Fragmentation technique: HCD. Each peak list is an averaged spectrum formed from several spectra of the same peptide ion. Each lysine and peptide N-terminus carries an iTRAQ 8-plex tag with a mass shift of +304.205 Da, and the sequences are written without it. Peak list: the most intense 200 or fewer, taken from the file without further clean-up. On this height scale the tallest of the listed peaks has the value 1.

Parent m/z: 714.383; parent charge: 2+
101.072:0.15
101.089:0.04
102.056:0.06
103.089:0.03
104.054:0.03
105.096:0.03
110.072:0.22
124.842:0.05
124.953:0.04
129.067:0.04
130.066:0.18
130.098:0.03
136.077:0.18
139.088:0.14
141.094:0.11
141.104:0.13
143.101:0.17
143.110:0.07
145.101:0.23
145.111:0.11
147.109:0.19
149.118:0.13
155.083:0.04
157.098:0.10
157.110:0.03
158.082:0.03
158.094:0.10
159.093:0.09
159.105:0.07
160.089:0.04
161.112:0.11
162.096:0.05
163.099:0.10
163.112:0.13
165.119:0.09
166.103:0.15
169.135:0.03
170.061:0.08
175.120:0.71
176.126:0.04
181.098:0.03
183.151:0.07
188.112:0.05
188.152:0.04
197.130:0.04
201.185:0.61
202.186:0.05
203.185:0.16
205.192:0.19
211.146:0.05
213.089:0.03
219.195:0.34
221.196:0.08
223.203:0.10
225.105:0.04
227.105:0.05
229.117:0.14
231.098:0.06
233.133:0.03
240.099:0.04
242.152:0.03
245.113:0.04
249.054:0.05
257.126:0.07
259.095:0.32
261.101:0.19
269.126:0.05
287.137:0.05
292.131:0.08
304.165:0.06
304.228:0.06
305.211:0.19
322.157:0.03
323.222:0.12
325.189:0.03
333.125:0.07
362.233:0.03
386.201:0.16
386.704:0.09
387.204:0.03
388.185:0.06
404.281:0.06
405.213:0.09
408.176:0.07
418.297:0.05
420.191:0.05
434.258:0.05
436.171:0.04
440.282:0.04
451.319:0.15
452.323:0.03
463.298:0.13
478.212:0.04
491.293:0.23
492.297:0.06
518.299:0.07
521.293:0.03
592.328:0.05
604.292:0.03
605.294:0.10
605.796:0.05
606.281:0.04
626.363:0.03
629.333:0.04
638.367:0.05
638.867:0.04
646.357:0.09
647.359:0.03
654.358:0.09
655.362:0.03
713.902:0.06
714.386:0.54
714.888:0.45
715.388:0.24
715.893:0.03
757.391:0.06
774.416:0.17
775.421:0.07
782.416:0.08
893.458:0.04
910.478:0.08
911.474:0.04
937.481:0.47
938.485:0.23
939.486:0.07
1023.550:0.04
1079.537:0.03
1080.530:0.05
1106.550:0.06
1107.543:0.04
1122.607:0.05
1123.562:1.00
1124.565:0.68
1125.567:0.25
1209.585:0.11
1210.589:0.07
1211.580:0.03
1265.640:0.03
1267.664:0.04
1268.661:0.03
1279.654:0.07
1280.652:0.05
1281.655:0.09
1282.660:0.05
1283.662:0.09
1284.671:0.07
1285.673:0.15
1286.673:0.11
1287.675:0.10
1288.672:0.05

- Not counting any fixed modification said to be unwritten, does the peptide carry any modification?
  No, none.

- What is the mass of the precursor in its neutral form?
  Neutral mass: 1426.751 Da; formula: (m/z − 1.00728) × 2.

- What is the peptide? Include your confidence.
  WYQQLTER
Confidence: very strong, 99%

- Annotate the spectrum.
  175.120 = y1+, 304.165 = y2+, 405.213 = y3+, 518.299 = y4+, 646.357 = y5+, 774.416 = y6+, 937.481 = y7+, 491.293 = b1+, 654.358 = b2+, 782.416 = b3+, 910.478 = b4+, 1023.550 = b5+, 157.110 = y1-H2O+, 158.094 = y1-NH3+, 287.137 = y2-NH3+, 387.204 = y3-H2O+, 388.185 = y3-NH3+, 629.333 = y5-NH3+, 757.391 = y6-NH3+, 893.458 = b4-NH3+, 463.298 = a1+, 626.363 = a2+, 714.386 = prec++, 420.191 = internal-YQQ, 101.072 = imm Q, 102.056 = imm E, 136.077 = imm Y, 159.093 = imm W, 305.211 = tag ion, 176.126 = y1+ isotope, 492.297 = b1+ isotope, 647.359 = y5+ isotope, 655.362 = b2+ isotope, 714.888 = prec++ isotope, 715.388 = prec++ 2nd isotope, 715.893 = prec++ 3rd isotope, 775.421 = y6+ isotope, 911.474 = b4+ isotope, 938.485 = y7+ isotope, 939.486 = y7+ 2nd isotope

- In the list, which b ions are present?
  b1, b2, b3, b4 and b5.

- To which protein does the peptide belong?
  Glutathione S-transferase GstB (gstB, P0ACA7), residues 189 to 196.

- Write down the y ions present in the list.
  y1, y2, y3, y4, y5, y6 and y7.